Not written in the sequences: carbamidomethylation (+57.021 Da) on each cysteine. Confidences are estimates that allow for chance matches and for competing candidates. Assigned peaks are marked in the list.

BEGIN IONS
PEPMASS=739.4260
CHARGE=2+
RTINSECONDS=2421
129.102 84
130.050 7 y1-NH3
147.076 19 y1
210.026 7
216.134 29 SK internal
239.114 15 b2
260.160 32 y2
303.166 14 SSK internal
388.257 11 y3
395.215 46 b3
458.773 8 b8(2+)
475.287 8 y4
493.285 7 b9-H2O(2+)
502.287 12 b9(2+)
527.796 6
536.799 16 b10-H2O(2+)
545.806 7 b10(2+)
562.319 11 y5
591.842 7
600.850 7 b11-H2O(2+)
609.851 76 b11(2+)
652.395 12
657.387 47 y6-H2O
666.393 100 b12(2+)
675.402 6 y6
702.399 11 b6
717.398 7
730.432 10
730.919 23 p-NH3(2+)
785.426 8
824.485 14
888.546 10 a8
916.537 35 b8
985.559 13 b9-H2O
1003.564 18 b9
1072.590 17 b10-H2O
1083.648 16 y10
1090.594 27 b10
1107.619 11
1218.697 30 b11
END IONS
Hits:
  THRPPITISSKIQ (99%)
Chemical formula: C65H112N20O19 | Monoisotopic mass: 1476.8413 Da | Intensity explained: 80% | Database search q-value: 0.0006 | From protein: Neurofilament medium polypeptide (NEFM, P07197) | Residues: 425-437 | Protein's organism: Homo sapiens | Precursor neutral mass: 1476.837 Da | Peptide ends: one end was not made by the enzyme

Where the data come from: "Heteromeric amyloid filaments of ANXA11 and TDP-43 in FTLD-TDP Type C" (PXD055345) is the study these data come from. Sampled organism(s): Homo sapiens. The sample: material: prefrontal cortex, sarkosyl-insoluble filament extract; clinical group: FTLD-TDP type C; extract: sarkosyl-insoluble, chymotrypsin digest; fraction: 4. The digestion used chymotrypsin. Note that the data were acquired on Q Exactive Plus with HCD fragmentation.